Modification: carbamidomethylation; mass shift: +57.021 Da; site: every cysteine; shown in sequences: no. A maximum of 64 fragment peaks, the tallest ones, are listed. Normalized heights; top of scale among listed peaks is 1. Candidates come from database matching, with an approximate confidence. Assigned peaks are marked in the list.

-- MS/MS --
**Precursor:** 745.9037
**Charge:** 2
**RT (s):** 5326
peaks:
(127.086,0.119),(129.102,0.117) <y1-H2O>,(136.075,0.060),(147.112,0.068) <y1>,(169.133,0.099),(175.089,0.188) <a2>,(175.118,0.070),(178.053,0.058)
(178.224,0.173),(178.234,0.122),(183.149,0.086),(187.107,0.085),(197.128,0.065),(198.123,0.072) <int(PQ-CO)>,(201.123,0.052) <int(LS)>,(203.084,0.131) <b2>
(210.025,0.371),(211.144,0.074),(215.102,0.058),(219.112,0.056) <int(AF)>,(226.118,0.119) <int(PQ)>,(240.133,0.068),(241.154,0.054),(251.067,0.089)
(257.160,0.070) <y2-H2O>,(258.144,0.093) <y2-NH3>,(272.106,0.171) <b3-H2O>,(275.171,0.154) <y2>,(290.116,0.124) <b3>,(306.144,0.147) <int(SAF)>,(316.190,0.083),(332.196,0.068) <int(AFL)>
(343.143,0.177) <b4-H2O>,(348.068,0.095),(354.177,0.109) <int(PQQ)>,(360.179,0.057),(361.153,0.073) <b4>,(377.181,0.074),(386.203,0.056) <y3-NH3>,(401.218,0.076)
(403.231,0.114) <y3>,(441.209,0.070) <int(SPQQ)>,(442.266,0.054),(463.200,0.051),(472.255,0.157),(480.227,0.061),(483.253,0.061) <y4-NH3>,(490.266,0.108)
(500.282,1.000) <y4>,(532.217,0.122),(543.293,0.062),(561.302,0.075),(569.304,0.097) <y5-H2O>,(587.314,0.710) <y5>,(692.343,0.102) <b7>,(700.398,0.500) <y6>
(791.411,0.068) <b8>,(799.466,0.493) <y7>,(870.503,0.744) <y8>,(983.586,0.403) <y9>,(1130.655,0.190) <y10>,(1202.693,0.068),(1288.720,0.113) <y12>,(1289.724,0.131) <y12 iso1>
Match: AMSAFLAVLSPQQK
ID confidence: 0.99
Calculated monoisotopic mass: 1489.7963 Da
Bonds covered: 12 of 13
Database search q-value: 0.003
Observed mass: 1489.793 Da
Specificity: one end was not made by the enzyme
Order not fixed by the main ion series: A1-M2

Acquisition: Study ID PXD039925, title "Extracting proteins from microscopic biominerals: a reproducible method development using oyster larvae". organism=Magallana hongkongensis. enzyme=trypsin. The fragmentation method was HCD, and the measurements were made on Orbitrap Fusion Lumos.